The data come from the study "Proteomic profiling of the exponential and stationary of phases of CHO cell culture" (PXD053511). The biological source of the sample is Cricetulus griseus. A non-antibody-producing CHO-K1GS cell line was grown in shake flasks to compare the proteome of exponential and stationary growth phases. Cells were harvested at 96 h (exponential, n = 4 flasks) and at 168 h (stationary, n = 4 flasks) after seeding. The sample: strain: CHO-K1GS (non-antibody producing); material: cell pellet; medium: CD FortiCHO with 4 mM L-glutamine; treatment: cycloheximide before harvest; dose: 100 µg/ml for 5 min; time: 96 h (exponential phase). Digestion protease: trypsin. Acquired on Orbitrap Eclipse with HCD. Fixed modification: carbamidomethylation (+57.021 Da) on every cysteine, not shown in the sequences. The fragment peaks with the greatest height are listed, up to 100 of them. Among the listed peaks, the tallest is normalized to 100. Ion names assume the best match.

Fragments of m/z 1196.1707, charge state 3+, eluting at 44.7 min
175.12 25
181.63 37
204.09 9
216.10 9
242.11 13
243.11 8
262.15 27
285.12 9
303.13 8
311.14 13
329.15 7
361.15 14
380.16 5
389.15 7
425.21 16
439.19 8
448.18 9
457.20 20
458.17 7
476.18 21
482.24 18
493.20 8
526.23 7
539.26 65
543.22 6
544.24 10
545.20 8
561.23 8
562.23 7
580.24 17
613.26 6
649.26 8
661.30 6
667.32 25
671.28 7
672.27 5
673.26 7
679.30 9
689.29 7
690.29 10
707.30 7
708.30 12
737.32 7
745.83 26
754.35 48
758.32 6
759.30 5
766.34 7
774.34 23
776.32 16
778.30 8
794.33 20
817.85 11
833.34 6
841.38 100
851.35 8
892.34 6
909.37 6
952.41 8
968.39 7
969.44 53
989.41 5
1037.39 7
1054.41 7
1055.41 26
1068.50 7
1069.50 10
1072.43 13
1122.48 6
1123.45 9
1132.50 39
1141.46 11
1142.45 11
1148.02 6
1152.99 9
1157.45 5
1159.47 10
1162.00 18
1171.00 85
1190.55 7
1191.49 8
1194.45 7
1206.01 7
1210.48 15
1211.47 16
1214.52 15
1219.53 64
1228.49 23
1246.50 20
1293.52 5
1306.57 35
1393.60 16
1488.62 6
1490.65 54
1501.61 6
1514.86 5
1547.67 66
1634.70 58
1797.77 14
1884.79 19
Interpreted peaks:
- y1 +R, 175.12
- y2 +S, 262.15
- y3 +Y, 425.21
- y4 +G, 482.24
- y5 +G, 539.26
- y6 +Q, 667.32
- y7 +S, 754.35
- y8 +S, 841.38
- y9 +Q, 969.44
- y10 +Y, 1132.50
- y11 +S, 1219.53
- y12 +S, 1306.57
- y13 +S, 1393.60
- y14 +P, 1490.65
- y14^2+, 745.83
- y15 +G, 1547.67
- y15^2+, 774.34
- y16 +S, 1634.70
- y16^2+, 817.85
- y17 +Y, 1797.77
- y18 +S, 1884.79
- y22^2+, 1122.48
- y23^2+ +P, 1171.00
- y24^2+ +S, 1214.52
- b3 +QGG, 243.11
- b5 +YS, 493.20
- b6 +S, 580.24
- b7 +Q, 708.30
- b9 +SN, 909.37
- b10 +Y, 1072.43
- b11 +S, 1159.47
- b12 +S, 1246.50
- y7-NH3, 737.32
- y9-NH3, 952.41
- y23-H2O^2+, 1162.00
- y24-NH3^2+, 1206.01
- b4-NH3, 389.15
- b5-NH3, 476.18
- b6-H2O, 562.23
- b7-H2O, 690.29
- b8-NH3, 778.30
- b9-NH3, 892.34
- b10-H2O, 1054.41
- b10-NH3, 1055.41
- b11-H2O, 1141.46
- b12-H2O, 1228.49
- internal SQ, 216.10
- internal SPG, 242.11
- internal SSQ-H2O, 285.12
- internal SSQ, 303.13
- internal SSPG, 329.15
- internal PGSSQ, 457.20
- internal PGSSQS, 544.24
- b11-H2O isotope, 1142.45
Likeliest peptide: QGGYSSQSNYSSPGSSQSYSGPSSSYQSSQGGYSR
Estimated confidence: firm
Modifications: none
Molecular formula: C147H212N44O62
Theoretical neutral mass: 3585.4789 Da
Source protein: Interleukin enhancer-binding factor 3 isoform X1 (Ilf3, A0A9J7FV24)
Organism: Cricetulus griseus
Measured neutral mass: 3585.490 Da